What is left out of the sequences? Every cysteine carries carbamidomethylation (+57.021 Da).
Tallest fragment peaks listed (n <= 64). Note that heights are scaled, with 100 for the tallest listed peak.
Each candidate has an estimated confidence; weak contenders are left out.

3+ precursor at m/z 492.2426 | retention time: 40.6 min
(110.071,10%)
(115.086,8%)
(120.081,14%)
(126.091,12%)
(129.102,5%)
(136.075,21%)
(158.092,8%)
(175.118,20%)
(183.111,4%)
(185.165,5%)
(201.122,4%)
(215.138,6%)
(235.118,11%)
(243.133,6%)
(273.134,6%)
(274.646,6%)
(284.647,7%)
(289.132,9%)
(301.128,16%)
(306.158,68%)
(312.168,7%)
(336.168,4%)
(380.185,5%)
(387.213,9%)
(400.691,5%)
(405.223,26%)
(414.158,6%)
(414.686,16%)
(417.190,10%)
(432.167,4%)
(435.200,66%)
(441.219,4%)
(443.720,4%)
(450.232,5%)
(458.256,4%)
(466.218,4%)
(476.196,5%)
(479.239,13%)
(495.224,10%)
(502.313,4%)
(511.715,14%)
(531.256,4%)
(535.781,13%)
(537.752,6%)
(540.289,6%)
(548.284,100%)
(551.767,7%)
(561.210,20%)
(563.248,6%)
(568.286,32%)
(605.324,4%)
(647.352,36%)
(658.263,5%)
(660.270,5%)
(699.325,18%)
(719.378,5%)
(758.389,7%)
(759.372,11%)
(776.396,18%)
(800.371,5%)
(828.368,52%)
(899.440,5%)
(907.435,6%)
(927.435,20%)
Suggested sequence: [Acetyl]-KPHYMEVLEMR
Match confidence: secure, 98%
Close rivals: none
PTMs: acetylation on the N-terminus
Chemical formula: C65H103N17O18S2
Calculated mass: 1473.7108 Da
Precursor error: -3.3 ppm
Share of listed intensity explained: 78%
Bonds covered: 8 of 10
Source protein: DNA-directed RNA polymerase II subunit GRINL1A (POLR2M, P0CAP2)
Location: 228-238
Neutral mass: 1473.706 Da
Residues the ladder does not order: K1-H3
Fragment annotation: 110.071 -> imm H, 136.075 -> imm Y, 158.092 -> y(1)-NH3+, 175.118 -> y(1)+, 215.138 -> int LE-CO, 235.118 -> int PH, 243.133 -> int LE, 273.134 -> int HY-CO, 274.646 -> y(4)++, 284.647 -> b(4)++, 289.132 -> y(2)-NH3+, 301.128 -> int HY, 306.158 -> y(2)+, 380.185 -> y(6)-NH3++, 387.213 -> b(3)-H2O+, 405.223 -> b(3)+, 414.686 -> b(6)++, 417.190 -> y(3)-H2O+, 432.167 -> int HYM, 435.200 -> y(3)+, 531.256 -> y(4)-NH3+, 540.289 -> a(4)+, 548.284 -> y(4)+, 561.210 -> int HYME, 568.286 -> b(4)+, 647.352 -> y(5)+, 658.263 -> int PHYME, 699.325 -> b(5)+, 758.389 -> y(6)-H2O+, 759.372 -> y(6)-NH3+, 776.396 -> y(6)+, 800.371 -> a(6)+, 828.368 -> b(6)+, 899.440 -> a(7)+, 907.435 -> y(7)+, 927.435 -> b(7)+

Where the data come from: The biological material was derived from Homo sapiens. The digesting enzyme was trypsin. Ions fragmented via HCD.